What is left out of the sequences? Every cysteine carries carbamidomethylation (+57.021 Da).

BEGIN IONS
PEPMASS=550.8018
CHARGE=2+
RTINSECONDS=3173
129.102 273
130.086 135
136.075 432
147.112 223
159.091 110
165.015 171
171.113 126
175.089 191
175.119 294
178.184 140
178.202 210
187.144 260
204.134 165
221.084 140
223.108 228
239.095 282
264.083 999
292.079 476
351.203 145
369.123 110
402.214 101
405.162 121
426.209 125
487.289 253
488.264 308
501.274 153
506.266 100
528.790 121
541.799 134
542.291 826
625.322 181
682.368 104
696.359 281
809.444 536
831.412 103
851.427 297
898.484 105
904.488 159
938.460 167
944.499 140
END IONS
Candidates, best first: {"RLSTHSPFR": "secure, 99%"}
Formula: C48H77N17O13; Calculated mass: 1099.5887 Da; Mass error: +0.3 ppm; Share of listed intensity explained: 24%; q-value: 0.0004; Observed mass: 1099.589 Da; Residues whose order the peaks leave open: S3-H5, P7-F8
Assigned peaks: y1 = 175.119 | y3-NH3 = 402.214 | y4-H2O = 488.264 | y4 = 506.266 | prec-H2O^2 = 541.799 | prec-NH3^2 = 542.291 | y5-H2O = 625.322 | b6 = 682.368 | y7 = 831.412 | y8 = 944.499

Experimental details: The biological source of the sample is Homo sapiens. Sample details: material: hemodialysis membrane eluate; clinical group: end stage renal disease; treatment: hemodialysis; extract: chaotropic buffer elution; method: Orbitrap Fusion Lumos. For digestion, trypsin was used. Acquired with HCD fragmentation.